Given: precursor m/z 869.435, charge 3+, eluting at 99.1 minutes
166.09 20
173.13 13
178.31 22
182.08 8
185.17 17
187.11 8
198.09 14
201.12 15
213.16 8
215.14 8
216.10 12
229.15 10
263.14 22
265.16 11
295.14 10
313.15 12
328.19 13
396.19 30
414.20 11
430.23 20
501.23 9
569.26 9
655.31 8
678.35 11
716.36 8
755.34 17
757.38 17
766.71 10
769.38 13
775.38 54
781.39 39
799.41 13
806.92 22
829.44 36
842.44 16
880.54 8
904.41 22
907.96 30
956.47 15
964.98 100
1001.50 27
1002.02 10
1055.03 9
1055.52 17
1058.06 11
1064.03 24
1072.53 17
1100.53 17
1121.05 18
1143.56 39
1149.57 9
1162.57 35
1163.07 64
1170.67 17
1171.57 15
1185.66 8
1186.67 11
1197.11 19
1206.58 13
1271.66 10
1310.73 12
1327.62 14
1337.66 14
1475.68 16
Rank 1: TDTERLIGDAAKNQVAMNPTNTVF, 99%
Mods: none | Theoretical neutral mass: 2605.2806 Da | Intensity explained: 55% | Cleavages seen: 15 of 23 | Source protein: Heat shock cognate 71 kDa protein (HSPA8, P11142) | Species: Homo sapiens
Labelled peaks: 166.09 [y1] | 265.16 [y2] | 678.35 [y6] | 716.36 [b6] | 829.44 [b7] | 1001.50 [b9] | 1072.53 [b10] | 1143.56 [b11] | 1271.66 [b12] | 757.38 [b14^2+] | 806.92 [b15^2+] | 842.44 [b16^2+] | 907.96 [b17^2+] | 964.98 [b18^2+] | 1064.03 [b20^2+] | 1121.05 [b21^2+] | 1171.57 [b22^2+] | 956.47 [b18-17^2+] | 1055.03 [b20-18^2+] | 1055.52 [b20-17^2+] | 1162.57 [b22-18^2+] | 1163.07 [b22-17^2+] | 173.13 [int TV-28] | 198.09 [int TN-18] | 201.12 [int TV] | 216.10 [int TN] | 295.14 [int NPT-18] | 313.15 [int NPT] | 414.20 [int PTNT]

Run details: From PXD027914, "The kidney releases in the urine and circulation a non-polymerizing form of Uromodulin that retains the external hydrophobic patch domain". Species: Homo sapiens. Experimental condition: method: Orbitrap Fusion Lumos, chymotrypsin digest, EThcD. enzyme=chymotrypsin. Fragmentation method: HCD.